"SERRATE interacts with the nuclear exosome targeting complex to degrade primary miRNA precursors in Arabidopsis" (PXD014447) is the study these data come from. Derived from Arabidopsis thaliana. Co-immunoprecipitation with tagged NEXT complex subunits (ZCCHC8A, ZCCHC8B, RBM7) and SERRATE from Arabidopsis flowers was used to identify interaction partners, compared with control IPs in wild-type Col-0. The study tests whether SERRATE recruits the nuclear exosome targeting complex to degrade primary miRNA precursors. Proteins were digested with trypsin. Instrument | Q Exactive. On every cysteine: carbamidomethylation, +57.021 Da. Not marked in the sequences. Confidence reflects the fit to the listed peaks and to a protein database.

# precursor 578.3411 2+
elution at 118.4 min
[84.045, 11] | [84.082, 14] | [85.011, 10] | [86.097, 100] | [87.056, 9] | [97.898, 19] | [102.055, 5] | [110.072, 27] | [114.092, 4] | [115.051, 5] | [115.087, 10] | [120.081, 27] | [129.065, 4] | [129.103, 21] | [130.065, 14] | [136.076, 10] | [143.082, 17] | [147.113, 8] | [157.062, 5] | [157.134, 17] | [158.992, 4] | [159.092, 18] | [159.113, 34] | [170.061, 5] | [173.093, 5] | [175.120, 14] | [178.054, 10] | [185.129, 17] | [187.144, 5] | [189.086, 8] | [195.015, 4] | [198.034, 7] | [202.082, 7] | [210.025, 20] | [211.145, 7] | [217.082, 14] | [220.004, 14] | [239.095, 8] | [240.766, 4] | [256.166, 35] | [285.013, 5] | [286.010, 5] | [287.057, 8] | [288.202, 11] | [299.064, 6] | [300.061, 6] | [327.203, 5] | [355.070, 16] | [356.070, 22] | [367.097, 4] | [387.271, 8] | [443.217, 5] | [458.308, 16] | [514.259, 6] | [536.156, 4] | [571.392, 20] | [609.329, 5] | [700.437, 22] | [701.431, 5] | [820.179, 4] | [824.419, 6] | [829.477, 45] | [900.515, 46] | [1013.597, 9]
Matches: {"AALAEELAVLR": 0.99}
Formula: C51H90N14O16; Calculated mass: 1154.6659 Da; Precursor error: +1.5 ppm; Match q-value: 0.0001
Peaks accounted for: 84.05 = immonium E-18 | 86.10 = immonium L/I | 102.06 = immonium E | 115.09 = a2 | 143.08 = b2 | 157.13 = internal AL-28 | 175.12 = y1 | 185.13 = internal AL | 256.17 = b3 | 288.20 = y2 | 327.20 = b4 | 387.27 = y3 | 458.31 = y4 | 571.39 = y5 | 700.44 = y6 | 829.48 = y7 | 900.52 = y8 | 1013.60 = y9